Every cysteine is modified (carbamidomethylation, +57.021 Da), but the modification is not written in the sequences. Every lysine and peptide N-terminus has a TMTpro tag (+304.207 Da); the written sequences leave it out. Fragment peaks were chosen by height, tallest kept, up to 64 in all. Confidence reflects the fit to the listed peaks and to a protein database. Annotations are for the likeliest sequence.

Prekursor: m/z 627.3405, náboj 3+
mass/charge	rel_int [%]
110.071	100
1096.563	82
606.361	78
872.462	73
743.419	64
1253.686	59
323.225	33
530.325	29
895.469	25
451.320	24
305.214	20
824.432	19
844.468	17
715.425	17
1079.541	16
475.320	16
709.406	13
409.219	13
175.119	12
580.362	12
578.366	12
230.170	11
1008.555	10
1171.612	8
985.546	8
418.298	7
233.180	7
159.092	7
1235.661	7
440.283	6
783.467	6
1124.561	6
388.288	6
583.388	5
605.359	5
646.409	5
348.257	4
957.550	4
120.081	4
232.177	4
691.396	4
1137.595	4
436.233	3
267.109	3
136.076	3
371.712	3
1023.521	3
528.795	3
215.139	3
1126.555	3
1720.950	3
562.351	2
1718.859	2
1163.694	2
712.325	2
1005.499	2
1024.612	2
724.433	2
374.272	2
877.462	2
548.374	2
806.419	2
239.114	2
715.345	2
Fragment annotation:
  110.071 imm(H)
  239.114 internal HE-28
  267.109 internal HE
  305.214 tag ion
  418.298 b1
  451.320 y1
  475.320 b2
  528.795 b7^2+
  562.351 y2-18
  578.366 a3
  580.362 y2
  606.361 b3
  691.396 y3-18
  709.406 y3
  715.345 b10^2+
  715.425 a4
  743.419 b4
  806.419 y4-18
  824.432 y4
  844.468 a5
  872.462 b5
  877.462 y5-18
  895.469 y5
  957.550 a6
  985.546 b6
  1008.555 y6
  1137.595 y7
  1171.612 b8
Rank 1: LGMHEIADEEK
Est. probability: 0.99
Explained intensity: 60%
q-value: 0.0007
Protein match: Ecm29 proteasome adaptor and scaffold (Ecpas, A0A8I6A123)
Location: 1526-1536
Species: Rattus norvegicus
Neutral mass: 1879.000 Da
Order taken from the database: none

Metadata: Taxon: Rattus norvegicus. Experimental condition: material: hippocampus; time: aged (70 weeks old at start); tmt mix: ethanol gavage and water gavage rats; fraction: 20. Enzyme: trypsin. Acquisition was done on Q Exactive HF.